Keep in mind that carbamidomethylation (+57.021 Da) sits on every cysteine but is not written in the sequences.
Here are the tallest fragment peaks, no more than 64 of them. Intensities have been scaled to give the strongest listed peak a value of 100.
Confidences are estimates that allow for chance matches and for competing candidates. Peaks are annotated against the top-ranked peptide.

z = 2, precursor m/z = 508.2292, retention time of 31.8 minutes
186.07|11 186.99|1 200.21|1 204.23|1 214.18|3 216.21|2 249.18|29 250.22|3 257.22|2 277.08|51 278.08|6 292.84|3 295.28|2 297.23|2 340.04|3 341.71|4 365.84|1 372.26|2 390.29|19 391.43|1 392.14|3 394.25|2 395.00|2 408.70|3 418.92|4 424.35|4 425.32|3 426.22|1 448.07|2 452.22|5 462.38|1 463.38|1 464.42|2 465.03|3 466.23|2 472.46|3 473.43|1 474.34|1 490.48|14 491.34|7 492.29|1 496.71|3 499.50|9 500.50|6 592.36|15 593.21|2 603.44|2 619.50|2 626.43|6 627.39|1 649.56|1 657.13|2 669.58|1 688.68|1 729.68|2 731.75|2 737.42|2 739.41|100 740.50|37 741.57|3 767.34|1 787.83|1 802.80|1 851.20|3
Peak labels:
  186.07 y2-H2O
  249.18 a2
  277.08 b2
  390.29 y3
  391.43 y3 isotope
  424.35 b3
  499.50 prec-H2O^2+
  592.36 y5
  593.21 y5 isotope
  626.43 b5
  627.39 b5 isotope
  739.41 y6
  740.50 y6 isotope
Best hit: FEFSDWGK - 0.85
Molecular formula: C49H62N10O14
Calculated mass: 1014.4447 Da
Precursor mass error: -0.8 ppm
Explained intensity: 69%
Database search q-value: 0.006
Observed mass: 1014.444 Da
Residues whose order the peaks leave open: F1-E2, S4-D5, W6-K8

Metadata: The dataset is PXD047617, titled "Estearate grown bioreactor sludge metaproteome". Experimental condition: organism: bioreactor sludge metagenome; material: anaerobic bioreactor sludge; extract: SDS-PAGE gel fraction, trypsin digest; method: nanoLC-MS/MS, LTQ-Orbitrap. Enzyme: trypsin. Spectra were acquired by CID fragmentation. Fragment m/z values are accurate only to about 0.5.